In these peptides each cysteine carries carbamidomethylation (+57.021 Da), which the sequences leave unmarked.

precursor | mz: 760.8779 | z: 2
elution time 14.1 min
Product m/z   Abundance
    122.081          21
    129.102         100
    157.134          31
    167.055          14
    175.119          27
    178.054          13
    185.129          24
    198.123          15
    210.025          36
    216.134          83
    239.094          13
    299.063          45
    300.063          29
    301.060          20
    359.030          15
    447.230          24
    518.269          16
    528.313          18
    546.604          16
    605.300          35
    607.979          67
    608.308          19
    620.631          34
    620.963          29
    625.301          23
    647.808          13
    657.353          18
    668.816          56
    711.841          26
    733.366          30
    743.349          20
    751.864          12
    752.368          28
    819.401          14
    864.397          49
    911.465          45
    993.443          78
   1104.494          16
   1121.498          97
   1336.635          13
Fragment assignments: 175.119 y1+ +R; 447.230 y4+ +GSQ; 518.269 y5+ +A; 605.300 y6+ +S; 733.366 y7+ +Q; 864.397 y8+ +M; 993.443 y9+ +E; 1121.498 y10+ +Q; 625.301 y11++ +K; 1336.635 y12+ +S; 668.816 y12++; 185.129 b2+ +AL; 528.313 b5+ +SKQ; 657.353 b6+ +E; 157.134 a2+; 751.864 p-H2O++; 752.368 p-NH3++; 198.123 int SK-H2O; 216.134 int SK
Candidate peptides:
* ALSKQEMQSAGSQR: 0.99
Modified residues: none
Molecular formula: C60H105N21O23S
Calculated monoisotopic mass: 1519.7413 Da
Share of listed intensity explained: 53%
Backbone bonds with an ion: 10 of 13
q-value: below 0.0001
Source protein: Heterogeneous nuclear ribonucleoprotein A3 (HNRNPA3, P51991)
Protein's organism: Homo sapiens
Precursor neutral mass: 1519.741 Da

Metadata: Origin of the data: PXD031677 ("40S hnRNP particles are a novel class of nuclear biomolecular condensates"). The sample originates from Homo sapiens. For digestion, trypsin was used.